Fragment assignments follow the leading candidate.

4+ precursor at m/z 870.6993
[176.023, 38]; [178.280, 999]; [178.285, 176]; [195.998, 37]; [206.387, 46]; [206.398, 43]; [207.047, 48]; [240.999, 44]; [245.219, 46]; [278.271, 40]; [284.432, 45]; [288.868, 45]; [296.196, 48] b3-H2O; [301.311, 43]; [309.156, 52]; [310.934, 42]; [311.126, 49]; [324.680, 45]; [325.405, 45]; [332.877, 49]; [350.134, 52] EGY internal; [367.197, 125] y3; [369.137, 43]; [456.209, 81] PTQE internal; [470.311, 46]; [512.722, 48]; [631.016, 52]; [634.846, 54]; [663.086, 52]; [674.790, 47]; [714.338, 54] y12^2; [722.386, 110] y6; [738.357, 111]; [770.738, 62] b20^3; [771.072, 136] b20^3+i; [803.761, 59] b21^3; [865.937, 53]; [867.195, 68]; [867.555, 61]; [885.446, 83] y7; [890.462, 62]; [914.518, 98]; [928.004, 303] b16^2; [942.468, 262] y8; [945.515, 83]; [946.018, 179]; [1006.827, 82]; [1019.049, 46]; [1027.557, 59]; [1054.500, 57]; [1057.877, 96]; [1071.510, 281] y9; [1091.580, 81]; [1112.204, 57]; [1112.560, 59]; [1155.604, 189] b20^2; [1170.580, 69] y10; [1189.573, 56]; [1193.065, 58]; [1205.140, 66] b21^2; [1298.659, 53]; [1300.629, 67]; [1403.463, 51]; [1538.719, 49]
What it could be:
  ITVEDLGKPIHYIDFLPTQEVEGYNIQGYK (prob. 90%)
Chemical formula: C161H243N37O49
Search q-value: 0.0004

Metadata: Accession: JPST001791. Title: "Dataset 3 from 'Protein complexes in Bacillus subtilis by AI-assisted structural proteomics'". Sample from Bacillus subtilis subsp. subtilis str. 168. Experimental condition: strain: 168; material: cells, soluble proteome; treatment: in-cell crosslinking with DSSO; extract: crosslinked peptides enriched by cation exchange and size exclusion chromatography. Protein digestion was performed with trypsin. Tandem mass spectra were obtained on Orbitrap Fusion Lumos.